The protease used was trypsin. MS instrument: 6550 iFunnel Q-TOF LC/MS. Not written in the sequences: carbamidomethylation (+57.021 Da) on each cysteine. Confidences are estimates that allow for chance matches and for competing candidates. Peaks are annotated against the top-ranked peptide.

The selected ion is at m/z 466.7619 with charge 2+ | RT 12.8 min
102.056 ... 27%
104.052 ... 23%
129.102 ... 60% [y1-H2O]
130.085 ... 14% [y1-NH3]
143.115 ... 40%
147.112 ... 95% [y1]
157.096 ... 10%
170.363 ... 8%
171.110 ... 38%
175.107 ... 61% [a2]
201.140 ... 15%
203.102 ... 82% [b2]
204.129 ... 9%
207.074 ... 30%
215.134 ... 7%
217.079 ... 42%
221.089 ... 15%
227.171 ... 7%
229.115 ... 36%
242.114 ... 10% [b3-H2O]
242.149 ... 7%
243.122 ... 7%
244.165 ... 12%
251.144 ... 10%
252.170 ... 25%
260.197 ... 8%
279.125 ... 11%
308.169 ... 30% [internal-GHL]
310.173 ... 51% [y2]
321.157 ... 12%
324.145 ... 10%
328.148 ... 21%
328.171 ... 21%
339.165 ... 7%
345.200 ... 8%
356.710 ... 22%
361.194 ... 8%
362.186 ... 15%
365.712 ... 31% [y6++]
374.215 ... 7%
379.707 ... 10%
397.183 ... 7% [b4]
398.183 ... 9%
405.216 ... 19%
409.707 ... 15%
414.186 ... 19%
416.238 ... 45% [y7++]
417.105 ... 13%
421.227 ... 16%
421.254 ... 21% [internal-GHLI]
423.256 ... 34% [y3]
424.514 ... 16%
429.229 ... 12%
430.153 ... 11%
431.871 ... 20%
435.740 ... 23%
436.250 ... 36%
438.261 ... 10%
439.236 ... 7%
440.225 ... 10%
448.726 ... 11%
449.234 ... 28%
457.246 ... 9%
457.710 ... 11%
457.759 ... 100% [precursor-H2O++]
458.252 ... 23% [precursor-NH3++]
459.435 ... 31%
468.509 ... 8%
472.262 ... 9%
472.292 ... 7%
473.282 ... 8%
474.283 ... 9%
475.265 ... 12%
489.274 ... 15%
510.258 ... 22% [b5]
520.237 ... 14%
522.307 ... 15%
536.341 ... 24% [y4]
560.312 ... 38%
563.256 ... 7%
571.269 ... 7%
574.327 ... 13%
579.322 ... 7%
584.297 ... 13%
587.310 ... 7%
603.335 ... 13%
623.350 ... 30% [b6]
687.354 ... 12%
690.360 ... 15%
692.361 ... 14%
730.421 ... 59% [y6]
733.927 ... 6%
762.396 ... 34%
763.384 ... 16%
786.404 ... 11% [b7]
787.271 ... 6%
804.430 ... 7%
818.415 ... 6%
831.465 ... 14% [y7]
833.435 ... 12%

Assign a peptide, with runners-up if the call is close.
TTGHLIYK
How sure: almost certain

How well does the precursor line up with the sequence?
The calculated value is m/z 466.7636, and the resulting error is -3.7 ppm.

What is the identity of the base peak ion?
That peak, m/z 457.759, is precursor-H2O++: the whole peptide after loss of water.